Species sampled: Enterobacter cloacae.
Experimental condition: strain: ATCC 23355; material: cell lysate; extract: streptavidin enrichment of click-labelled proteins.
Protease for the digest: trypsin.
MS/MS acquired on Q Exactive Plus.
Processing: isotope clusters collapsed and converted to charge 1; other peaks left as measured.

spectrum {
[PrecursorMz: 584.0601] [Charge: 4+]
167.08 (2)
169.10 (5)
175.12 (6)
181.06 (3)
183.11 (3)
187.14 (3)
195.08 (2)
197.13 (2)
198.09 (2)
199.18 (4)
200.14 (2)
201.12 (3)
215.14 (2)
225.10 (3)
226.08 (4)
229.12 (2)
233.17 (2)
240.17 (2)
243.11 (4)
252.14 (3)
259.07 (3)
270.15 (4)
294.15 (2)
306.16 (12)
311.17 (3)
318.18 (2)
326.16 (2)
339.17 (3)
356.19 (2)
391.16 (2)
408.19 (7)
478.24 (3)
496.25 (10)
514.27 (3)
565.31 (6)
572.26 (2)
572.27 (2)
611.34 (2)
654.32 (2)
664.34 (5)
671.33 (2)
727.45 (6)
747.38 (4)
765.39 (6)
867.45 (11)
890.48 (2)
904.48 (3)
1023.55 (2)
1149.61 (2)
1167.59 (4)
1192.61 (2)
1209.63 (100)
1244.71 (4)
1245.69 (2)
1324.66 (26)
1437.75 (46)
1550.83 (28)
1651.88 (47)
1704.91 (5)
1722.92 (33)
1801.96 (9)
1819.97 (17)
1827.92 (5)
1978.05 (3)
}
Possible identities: {"QNLSAPATLIDWRPVVHEMR": "very high"}
Modified residues: none; Monoisotopic mass: 2332.2110 Da; Matched intensity: 84%; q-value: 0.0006; Protein match: Xaa-Pro aminopeptidase (pepP, A0A7H8ULE0); Residues: 152-171; Organism: Enterobacter cloacae; Measured neutral mass: 2332.211 Da; Residues whose order the peaks leave open: Q1-N2, S4-A5, P14-V15, H17-E18
Peak assignments:
- int. AP, 169.10
- y1, 175.12
- int. LS-H2O, 183.11
- int. TL-CO, 187.14
- int. PV, 197.13
- int. LS, 201.12
- int. TL, 215.14
- b2-H2O, 225.10
- b2-NH3, 226.08
- int. ID, 229.12
- b2, 243.11
- int. PAT-H2O, 252.14
- int. PAT, 270.15
- y2, 306.16
- b3-NH3, 339.17
- b3, 356.19
- b5-H2O, 496.25
- b5, 514.27
- y4, 572.26
- int. PATLID, 611.34
- y10-NH3(2+), 654.32
- b7-H2O, 664.34
- y5, 671.33
- b8-H2O, 765.39
- y7, 867.45
- y8, 1023.55
- y9-NH3, 1192.61
- y9, 1209.63
- y10, 1324.66
- y11, 1437.75
- y12, 1550.83
- y13, 1651.88
- y14-H2O, 1704.91
- y14, 1722.92
- y15-H2O, 1801.96
- y15, 1819.97
- y17, 1978.05